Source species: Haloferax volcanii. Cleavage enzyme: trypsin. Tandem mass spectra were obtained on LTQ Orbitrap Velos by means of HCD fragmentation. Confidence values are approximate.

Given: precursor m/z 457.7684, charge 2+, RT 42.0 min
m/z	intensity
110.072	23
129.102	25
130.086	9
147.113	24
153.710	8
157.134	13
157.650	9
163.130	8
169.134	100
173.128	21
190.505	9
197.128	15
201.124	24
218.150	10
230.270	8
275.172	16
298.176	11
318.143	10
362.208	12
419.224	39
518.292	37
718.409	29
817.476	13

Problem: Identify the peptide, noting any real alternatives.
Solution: PVTVVGSGAK
Est. probability: 0.99

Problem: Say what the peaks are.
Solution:
- 147.113: y1
- 218.150: y2
- 275.172: y3
- 419.224: y5
- 518.292: y6
- 718.409: y8
- 817.476: y9
- 197.128: b2
- 298.176: b3
- 129.102: y1-H2O
- 130.086: y1-NH3
- 201.124: y2-NH3
- 169.134: a2